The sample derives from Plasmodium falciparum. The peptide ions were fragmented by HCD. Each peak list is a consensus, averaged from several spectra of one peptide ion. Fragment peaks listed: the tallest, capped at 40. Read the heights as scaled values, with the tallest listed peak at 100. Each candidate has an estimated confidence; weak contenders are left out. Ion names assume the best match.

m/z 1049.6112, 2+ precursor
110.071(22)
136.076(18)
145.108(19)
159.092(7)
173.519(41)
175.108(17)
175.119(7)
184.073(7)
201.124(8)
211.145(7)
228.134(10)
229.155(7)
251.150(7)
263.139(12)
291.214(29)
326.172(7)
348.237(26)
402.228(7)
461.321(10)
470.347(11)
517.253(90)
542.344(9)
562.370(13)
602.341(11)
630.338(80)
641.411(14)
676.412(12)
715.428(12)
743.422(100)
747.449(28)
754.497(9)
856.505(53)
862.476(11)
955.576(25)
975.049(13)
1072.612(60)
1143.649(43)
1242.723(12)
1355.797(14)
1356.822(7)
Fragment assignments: 291.21 [y1+] | 348.24 [y2+] | 461.32 [y3+] | 562.37 [y4+] | 676.41 [y5+] | 747.45 [y6+] | 862.48 [y7+] | 1072.61 [y9+] | 1143.65 [y10+] | 1242.72 [y11+] | 1355.80 [y12+] | 402.23 [b2+] | 517.25 [b3+] | 630.34 [b4+] | 743.42 [b5+] | 856.51 [b6+] | 955.58 [b7+] | 602.34 [a4+] | 715.43 [a5+] | 211.15 [int PL] | 326.17 [int PLD] | 159.09 [imm W] | 145.11 [tag ion] | 1356.82 [y12+ isotope]
Proposed sequence: [+144.1021]-WADLLLVAPLDANTLGK[+144.1021], probability 0.99
Molecular formula: C92[13C]6H160N22[15N]2O26
Calculated monoisotopic mass: 2097.2078 Da
Share of listed intensity explained: 76%
Order not fixed by the main ion series: W1-A2, P9-L10